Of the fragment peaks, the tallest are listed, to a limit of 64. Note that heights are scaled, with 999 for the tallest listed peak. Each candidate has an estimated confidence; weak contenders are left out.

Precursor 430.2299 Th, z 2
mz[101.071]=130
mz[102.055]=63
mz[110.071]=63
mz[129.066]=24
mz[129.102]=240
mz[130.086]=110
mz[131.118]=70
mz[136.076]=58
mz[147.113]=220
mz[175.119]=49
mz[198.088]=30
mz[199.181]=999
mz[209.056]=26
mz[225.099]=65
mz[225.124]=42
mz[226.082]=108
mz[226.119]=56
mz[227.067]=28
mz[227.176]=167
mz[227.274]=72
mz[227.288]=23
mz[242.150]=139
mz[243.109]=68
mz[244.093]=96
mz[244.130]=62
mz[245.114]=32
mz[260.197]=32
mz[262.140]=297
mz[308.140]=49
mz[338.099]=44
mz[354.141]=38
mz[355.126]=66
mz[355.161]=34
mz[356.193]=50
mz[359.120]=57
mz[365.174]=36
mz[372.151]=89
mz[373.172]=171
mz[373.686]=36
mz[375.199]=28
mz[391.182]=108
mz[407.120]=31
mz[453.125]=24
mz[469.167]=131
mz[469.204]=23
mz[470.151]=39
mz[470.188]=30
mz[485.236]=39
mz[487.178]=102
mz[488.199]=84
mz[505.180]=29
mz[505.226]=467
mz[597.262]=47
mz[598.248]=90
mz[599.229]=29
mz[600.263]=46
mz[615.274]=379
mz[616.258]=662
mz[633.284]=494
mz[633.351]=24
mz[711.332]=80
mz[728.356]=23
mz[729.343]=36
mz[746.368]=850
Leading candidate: ILQNEDK, probability 99%
PTMs: none; Elemental formula: C36H62N10O14; Calculated mass: 858.4447 Da; Mass error: +0.6 ppm; Bonds covered: 6 of 6; Precursor neutral mass: 858.445 Da; Cleavage: one end was not made by the enzyme
Fragment annotation: y1+ 147.113; y2+ 262.140; y3+ 391.182; y4+ 505.226; y5+ 633.284; y6+ 746.368; y6++ 373.686; b2+ 227.176; y1-H2O+ 129.102; y1-NH3+ 130.086; y2-H2O+ 244.130; y2-NH3+ 245.114; y3-H2O+ 373.172; y4-NH3+ 488.199; y5-H2O+ 615.274; y5-NH3+ 616.258; y5-H2O++ 308.140; y6-H2O+ 728.356; y6-NH3+ 729.343; y6-NH3++ 365.174; a2+ 199.181; int. NE-H2O 226.082; int. LQ 242.150; int. QN 243.109; int. NE 244.093; int. QNE-H2O 354.141; int. LQN 356.193; int. NED 359.120; int. QNE 372.151; int. LQNE 485.236; int. QNED 487.178; Q immonium 101.071; E immonium 102.055

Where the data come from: Protease for the digest: trypsin. Dissociation method: HCD.